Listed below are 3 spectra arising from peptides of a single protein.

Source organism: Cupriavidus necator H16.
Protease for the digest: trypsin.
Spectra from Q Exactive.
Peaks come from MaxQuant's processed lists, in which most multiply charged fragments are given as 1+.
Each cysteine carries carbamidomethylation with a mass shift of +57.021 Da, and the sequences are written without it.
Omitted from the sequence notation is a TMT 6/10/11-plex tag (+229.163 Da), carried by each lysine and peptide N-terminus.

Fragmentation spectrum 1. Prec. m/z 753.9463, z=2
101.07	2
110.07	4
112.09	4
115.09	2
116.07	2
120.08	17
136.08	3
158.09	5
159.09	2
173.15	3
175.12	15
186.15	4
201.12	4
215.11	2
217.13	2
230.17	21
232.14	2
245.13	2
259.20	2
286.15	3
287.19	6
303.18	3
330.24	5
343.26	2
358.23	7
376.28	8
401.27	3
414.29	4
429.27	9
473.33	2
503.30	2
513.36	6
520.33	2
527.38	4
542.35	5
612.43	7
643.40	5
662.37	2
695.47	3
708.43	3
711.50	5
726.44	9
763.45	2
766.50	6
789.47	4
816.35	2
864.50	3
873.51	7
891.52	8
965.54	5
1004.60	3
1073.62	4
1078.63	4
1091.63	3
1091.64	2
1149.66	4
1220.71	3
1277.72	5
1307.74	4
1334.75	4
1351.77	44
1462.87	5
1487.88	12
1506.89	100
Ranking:
1. GAALTTFISLAGR | 99%
Peak assignments:
101.07	2	n/a
110.07	4	n/a
112.09	4	imm(R-NH3)
115.09	2	n/a
116.07	2	n/a
120.08	17	imm(F)
136.08	3	n/a
158.09	5	y1-NH3
159.09	2	n/a
173.15	3	n/a
175.12	15	y1
186.15	4	n/a
201.12	4	n/a
215.11	2	y2-NH3
217.13	2	n/a
230.17	21	tag ion
232.14	2	y2
245.13	2	n/a
259.20	2	a1
286.15	3	y3-NH3
287.19	6	b1
303.18	3	y3
330.24	5	a2
343.26	2	n/a
358.23	7	b2
376.28	8	n/a
401.27	3	a3
414.29	4	n/a
429.27	9	b3
473.33	2	n/a
503.30	2	y5
513.36	6	n/a
520.33	2	n/a
527.38	4	n/a
542.35	5	b4
612.43	7	n/a
643.40	5	b5
662.37	2	n/a
695.47	3	n/a
708.43	3	n/a
711.50	5	n/a
726.44	9	b6-H2O
763.45	2	y7
766.50	6	n/a
789.47	4	n/a
816.35	2	n/a
864.50	3	y8
873.51	7	b7-H2O
891.52	8	b7
965.54	5	y9
1004.60	3	b8
1073.62	4	b9-H2O
1078.63	4	y10
1091.63	3	b9
1091.64	2	n/a
1149.66	4	y11
1220.71	3	y12
1277.72	5	n/a
1307.74	4	n/a
1334.75	4	n/a
1351.77	44	n/a
1462.87	5	n/a
1487.88	12	n/a
1506.89	100	precursor

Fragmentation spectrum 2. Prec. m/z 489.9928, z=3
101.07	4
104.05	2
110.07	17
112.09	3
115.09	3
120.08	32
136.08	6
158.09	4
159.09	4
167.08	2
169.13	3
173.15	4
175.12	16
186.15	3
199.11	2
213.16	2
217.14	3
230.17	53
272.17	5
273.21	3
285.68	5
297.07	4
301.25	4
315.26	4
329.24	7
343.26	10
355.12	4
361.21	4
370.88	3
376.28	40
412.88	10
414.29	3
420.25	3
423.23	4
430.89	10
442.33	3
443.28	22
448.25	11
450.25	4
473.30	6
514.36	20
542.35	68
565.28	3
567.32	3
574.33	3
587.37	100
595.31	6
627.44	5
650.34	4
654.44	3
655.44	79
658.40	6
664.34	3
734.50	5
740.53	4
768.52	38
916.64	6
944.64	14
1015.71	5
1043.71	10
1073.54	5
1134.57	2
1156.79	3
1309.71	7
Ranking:
1. VNVLLIPNK | 99%
Peak assignments:
101.07	4	n/a
104.05	2	n/a
110.07	17	n/a
112.09	3	n/a
115.09	3	n/a
120.08	32	n/a
136.08	6	n/a
158.09	4	n/a
159.09	4	n/a
167.08	2	n/a
169.13	3	n/a
173.15	4	n/a
175.12	16	n/a
186.15	3	n/a
199.11	2	n/a
213.16	2	internal-VL
217.14	3	n/a
230.17	53	tag ion
272.17	5	n/a
273.21	3	n/a
285.68	5	y3-NH3 2+
297.07	4	n/a
301.25	4	a1
315.26	4	n/a
329.24	7	b1
343.26	10	n/a
355.12	4	n/a
361.21	4	n/a
370.88	3	n/a
376.28	40	y1
412.88	10	n/a
414.29	3	n/a
420.25	3	n/a
423.23	4	n/a
430.89	10	n/a
442.33	3	n/a
443.28	22	b2
448.25	11	n/a
450.25	4	n/a
473.30	6	y2-NH3
514.36	20	a3
542.35	68	b3
565.28	3	n/a
567.32	3	n/a
574.33	3	n/a
587.37	100	y3
595.31	6	n/a
627.44	5	a4
650.34	4	n/a
654.44	3	n/a
655.44	79	b4
658.40	6	n/a
664.34	3	n/a
734.50	5	n/a
740.53	4	a5
768.52	38	b5
916.64	6	n/a
944.64	14	n/a
1015.71	5	n/a
1043.71	10	n/a
1073.54	5	n/a
1134.57	2	n/a
1156.79	3	n/a
1309.71	7	n/a

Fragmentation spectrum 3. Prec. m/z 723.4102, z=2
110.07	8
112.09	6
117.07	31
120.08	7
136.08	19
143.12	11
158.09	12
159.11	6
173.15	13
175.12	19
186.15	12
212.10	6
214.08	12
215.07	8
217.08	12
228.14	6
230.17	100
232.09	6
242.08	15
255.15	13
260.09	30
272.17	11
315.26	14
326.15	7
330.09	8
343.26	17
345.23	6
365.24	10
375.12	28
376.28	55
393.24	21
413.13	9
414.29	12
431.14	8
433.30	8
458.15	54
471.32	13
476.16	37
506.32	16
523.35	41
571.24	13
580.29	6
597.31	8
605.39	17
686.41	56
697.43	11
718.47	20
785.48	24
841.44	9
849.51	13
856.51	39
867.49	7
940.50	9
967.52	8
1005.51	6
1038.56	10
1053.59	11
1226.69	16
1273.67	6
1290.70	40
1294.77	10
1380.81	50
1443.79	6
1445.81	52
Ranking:
1. YLVLMPNNPR | 99%
Peak assignments:
110.07	8	n/a
112.09	6	imm(R-NH3)
117.07	31	n/a
120.08	7	n/a
136.08	19	imm(Y)
143.12	11	n/a
158.09	12	y1-NH3
159.11	6	n/a
173.15	13	n/a
175.12	19	y1
186.15	12	n/a
212.10	6	n/a
214.08	12	n/a
215.07	8	n/a
217.08	12	n/a
228.14	6	n/a
230.17	100	tag ion
232.09	6	n/a
242.08	15	n/a
255.15	13	y2-NH3
260.09	30	n/a
272.17	11	y2
315.26	14	n/a
326.15	7	n/a
330.09	8	n/a
343.26	17	n/a
345.23	6	n/a
365.24	10	a1
375.12	28	n/a
376.28	55	n/a
393.24	21	b1
413.13	9	n/a
414.29	12	n/a
431.14	8	n/a
433.30	8	n/a
458.15	54	n/a
471.32	13	n/a
476.16	37	n/a
506.32	16	b2
523.35	41	n/a
571.24	13	n/a
580.29	6	y5-NH3
597.31	8	y5
605.39	17	b3
686.41	56	n/a
697.43	11	n/a
718.47	20	b4
785.48	24	n/a
841.44	9	y7
849.51	13	b5
856.51	39	n/a
867.49	7	n/a
940.50	9	y8
967.52	8	n/a
1005.51	6	n/a
1038.56	10	n/a
1053.59	11	y9
1226.69	16	n/a
1273.67	6	n/a
1290.70	40	n/a
1294.77	10	n/a
1380.81	50	n/a
1443.79	6	n/a
1445.81	52	precursor

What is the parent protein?
Ribonuclease E (cafA2, Q0K8K8).

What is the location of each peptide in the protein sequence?
GAALTTFISLAGR (112-124), YLVLMPNNPR (125-134), VNVLLIPNK (466-474).

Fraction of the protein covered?
32 out of 1024 residues (3%).